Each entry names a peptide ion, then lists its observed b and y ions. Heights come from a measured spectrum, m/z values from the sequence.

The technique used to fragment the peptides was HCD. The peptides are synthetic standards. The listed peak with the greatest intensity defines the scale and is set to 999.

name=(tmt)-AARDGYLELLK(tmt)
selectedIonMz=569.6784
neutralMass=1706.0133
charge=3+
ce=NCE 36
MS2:
mz:245.184 int:40 = y2++
mz:264.676 int:100 = b3++
mz:301.207 int:60 = b1
mz:301.726 int:10 = y3++
mz:322.190 int:420 = b4++
mz:350.701 int:90 = b5++
mz:372.244 int:40 = b2
mz:376.276 int:999 = y1
mz:432.232 int:160 = b6++
mz:488.774 int:210 = b7++
mz:489.360 int:919 = y2
mz:528.346 int:20 = b3
mz:553.296 int:879 = b8++
mz:602.444 int:649 = y3
mz:609.838 int:400 = b9++
mz:643.372 int:60 = b4
mz:666.380 int:220 = b10++
mz:668.395 int:10 = y9++
mz:700.394 int:10 = b5
mz:703.914 int:70 = y10++
mz:731.486 int:410 = y4
mz:844.570 int:140 = y5
mz:863.457 int:50 = b6
mz:976.541 int:50 = b7
mz:1007.634 int:20 = y6
mz:1064.655 int:90 = y7
mz:1105.584 int:160 = b8
mz:1179.682 int:30 = y8
mz:1218.668 int:80 = b9
mz:1331.752 int:60 = b10

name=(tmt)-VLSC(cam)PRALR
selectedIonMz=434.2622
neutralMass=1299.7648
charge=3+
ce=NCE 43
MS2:
mz:175.119 int:999 = y1
mz:288.203 int:80 = y2
mz:306.701 int:70 = y5++
mz:329.239 int:669 = b1
mz:359.240 int:230 = y3
mz:386.716 int:20 = y6++
mz:430.232 int:20 = y7++
mz:442.323 int:509 = b2
mz:471.773 int:150 = b6++
mz:486.774 int:150 = y8++
mz:529.355 int:320 = b3
mz:563.834 int:20 = b8++
mz:612.394 int:30 = y5
mz:689.385 int:60 = b4
mz:772.425 int:20 = y6
mz:859.457 int:20 = y7

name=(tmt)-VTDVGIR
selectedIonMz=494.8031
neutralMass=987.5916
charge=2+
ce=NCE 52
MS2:
mz:175.119 int:999 = y1
mz:288.203 int:40 = y2
mz:329.239 int:230 = b1
mz:345.224 int:60 = y3
mz:430.286 int:100 = b2
mz:444.293 int:629 = y4
mz:545.313 int:929 = b3
mz:559.320 int:30 = y5
mz:644.382 int:90 = b4
mz:660.367 int:20 = y6
mz:701.403 int:110 = b5

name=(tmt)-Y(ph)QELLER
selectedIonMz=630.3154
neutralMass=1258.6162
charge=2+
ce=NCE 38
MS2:
mz:175.119 int:999 = y1
mz:304.162 int:190 = y2
mz:417.246 int:170 = y3
mz:473.200 int:160 = b1
mz:530.330 int:240 = y4
mz:601.258 int:170 = b2
mz:659.372 int:50 = y5
mz:730.301 int:569 = b3
mz:787.431 int:80 = y6
mz:843.385 int:450 = b4
mz:956.469 int:200 = b5
mz:1085.512 int:160 = b6

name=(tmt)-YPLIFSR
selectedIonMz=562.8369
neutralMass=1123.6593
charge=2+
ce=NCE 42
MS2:
mz:175.119 int:729 = y1
mz:262.151 int:160 = y2
mz:366.724 int:20 = y6++
mz:393.234 int:999 = b1
mz:409.219 int:150 = y3
mz:490.286 int:170 = b2
mz:522.303 int:130 = y4
mz:603.370 int:929 = b3
mz:635.388 int:90 = y5
mz:716.454 int:440 = b4
mz:732.440 int:879 = y6
mz:863.523 int:70 = b5

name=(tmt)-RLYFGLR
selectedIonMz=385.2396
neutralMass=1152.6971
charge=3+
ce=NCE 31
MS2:
mz:175.119 int:669 = y1
mz:193.639 int:370 = b1++
mz:246.650 int:90 = y4++
mz:250.181 int:50 = b2++
mz:288.203 int:80 = y2
mz:331.713 int:100 = b3++
mz:345.224 int:959 = y3
mz:386.271 int:30 = b1
mz:405.247 int:110 = b4++
mz:433.758 int:839 = b5++
mz:490.300 int:340 = b6++
mz:492.293 int:999 = y4
mz:655.356 int:290 = y5
mz:662.419 int:20 = b3
mz:768.440 int:200 = y6
mz:866.509 int:180 = b5

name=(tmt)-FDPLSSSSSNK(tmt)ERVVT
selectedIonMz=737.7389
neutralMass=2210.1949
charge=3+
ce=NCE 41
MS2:
mz:120.066 int:20 = y1
mz:219.134 int:10 = y2
mz:377.239 int:190 = b1
mz:474.303 int:100 = y4
mz:492.266 int:999 = b2
mz:537.827 int:10 = y7++
mz:581.343 int:10 = y8++
mz:589.318 int:150 = b3
mz:603.346 int:20 = y5
mz:668.375 int:10 = y10++
mz:702.402 int:100 = b4
mz:711.891 int:10 = y11++
mz:755.407 int:30 = y12++
mz:789.434 int:40 = b5
mz:811.949 int:20 = y13++
mz:860.476 int:160 = y14++
mz:869.457 int:30 = b12++
mz:876.466 int:20 = b6
mz:917.989 int:20 = y15++
mz:963.498 int:10 = b7
mz:1161.679 int:20 = y8
mz:1248.711 int:10 = y9
mz:1335.743 int:10 = y10
mz:1422.775 int:30 = y11
mz:1509.807 int:40 = y12

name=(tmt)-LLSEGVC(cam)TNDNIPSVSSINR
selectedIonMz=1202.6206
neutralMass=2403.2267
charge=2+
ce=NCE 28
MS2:
mz:343.254 int:20 = b1
mz:456.338 int:30 = b2
mz:576.310 int:10 = y5
mz:672.413 int:30 = b4
mz:828.503 int:20 = b6
mz:859.463 int:70 = y8
mz:1086.590 int:50 = y10
mz:1203.624 int:999 = b9
mz:1318.651 int:30 = b10
mz:1545.778 int:30 = b12